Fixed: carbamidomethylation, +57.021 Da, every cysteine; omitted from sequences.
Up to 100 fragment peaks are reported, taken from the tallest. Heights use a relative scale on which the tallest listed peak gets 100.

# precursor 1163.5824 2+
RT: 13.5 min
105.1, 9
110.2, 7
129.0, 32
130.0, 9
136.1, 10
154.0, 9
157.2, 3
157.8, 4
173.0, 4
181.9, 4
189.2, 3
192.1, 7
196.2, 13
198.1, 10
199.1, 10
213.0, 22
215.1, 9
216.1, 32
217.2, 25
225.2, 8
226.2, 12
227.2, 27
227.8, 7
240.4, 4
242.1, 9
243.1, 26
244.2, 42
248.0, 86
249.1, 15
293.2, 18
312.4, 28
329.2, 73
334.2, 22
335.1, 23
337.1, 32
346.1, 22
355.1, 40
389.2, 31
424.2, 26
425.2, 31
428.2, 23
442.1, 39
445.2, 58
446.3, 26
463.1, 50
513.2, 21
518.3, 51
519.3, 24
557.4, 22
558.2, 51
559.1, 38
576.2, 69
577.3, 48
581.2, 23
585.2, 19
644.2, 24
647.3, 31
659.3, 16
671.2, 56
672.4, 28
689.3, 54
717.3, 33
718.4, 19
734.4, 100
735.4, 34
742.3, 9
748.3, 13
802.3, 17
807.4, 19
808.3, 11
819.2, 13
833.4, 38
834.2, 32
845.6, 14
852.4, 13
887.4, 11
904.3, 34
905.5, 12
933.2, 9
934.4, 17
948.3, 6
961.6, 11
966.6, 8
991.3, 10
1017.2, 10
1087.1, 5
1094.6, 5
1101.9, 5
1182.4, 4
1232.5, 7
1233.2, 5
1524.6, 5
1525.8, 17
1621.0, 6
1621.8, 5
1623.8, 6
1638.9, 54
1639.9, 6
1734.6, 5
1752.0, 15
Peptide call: SCSQLLLYELQSAVSEENKK, very high
PTMs: only the fixed ones; Monoisotopic mass: 2325.1522 Da; Mass error: -0.9 ppm; Backbone bonds with an ion: 13 of 19; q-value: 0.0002; Residues whose order the peaks leave open: S1-C2, Y8-E9, L10-S12, N18-K20
Fragment assignments: [(389.2, "y3"), (518.3, "y4"), (647.3, "y5"), (734.4, "y6"), (833.4, "y7"), (904.3, "y8"), (1232.5, "y11"), (1524.6, "y13"), (248.0, "b2"), (335.1, "b3"), (463.1, "b4"), (576.2, "b5"), (689.3, "b6"), (802.3, "b7"), (1094.6, "b9"), (129.0, "y1-18"), (717.3, "y6-17"), (887.4, "y8-17"), (445.2, "b4-18"), (558.2, "b5-18"), (671.2, "b6-18"), (948.3, "b8-17"), (136.1, "imm Y"), (718.4, "y6-17 13C"), (735.4, "y6 13C"), (905.5, "y8 13C")]

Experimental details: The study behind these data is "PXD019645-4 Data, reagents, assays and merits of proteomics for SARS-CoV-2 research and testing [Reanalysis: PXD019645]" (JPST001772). Protease: trypsin. Acquisition was done on Orbitrap Fusion Lumos. Fragments were measured at unit resolution, so match them within 0.5 m/z.